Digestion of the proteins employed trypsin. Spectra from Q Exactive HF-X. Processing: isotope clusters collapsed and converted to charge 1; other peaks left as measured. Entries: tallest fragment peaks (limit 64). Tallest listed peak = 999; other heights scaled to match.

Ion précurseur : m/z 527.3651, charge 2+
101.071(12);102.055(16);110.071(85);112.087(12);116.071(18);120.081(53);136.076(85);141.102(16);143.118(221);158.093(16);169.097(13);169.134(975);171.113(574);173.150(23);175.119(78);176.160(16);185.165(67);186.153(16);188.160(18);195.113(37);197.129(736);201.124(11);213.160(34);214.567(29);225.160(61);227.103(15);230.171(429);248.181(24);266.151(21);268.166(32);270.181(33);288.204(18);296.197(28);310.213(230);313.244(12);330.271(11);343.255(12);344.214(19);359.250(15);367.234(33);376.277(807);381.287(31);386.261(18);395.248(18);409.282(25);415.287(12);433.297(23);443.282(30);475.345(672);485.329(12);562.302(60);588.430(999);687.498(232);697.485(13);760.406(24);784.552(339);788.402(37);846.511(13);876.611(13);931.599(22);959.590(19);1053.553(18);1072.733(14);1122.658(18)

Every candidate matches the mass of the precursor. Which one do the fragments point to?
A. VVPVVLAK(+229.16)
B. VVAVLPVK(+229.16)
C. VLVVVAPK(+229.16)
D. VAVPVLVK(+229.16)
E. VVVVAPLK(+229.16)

Answer: D
b and y ions matched: 2 for A, 4 for B, 2 for C, 8 for D and 1 for E.

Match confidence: confident, 99%
Fragment annotation: {"y3": 588.430, "internal VP-28": 169.134, "y1": 376.277, "internal VP": 197.129, "y2": 475.345, "b2": 171.113, "whole tag": 230.171, "y5": 784.552, "y4": 687.498, "internal PVL": 310.213, "a2": 143.118, "internal VL-28": 185.165, "internal VL": 213.160, "b4": 367.234, "b3": 270.181, "internal AVP": 268.166, "internal VPV": 296.197, "internal VPVL": 409.282, "y1-17": 359.250}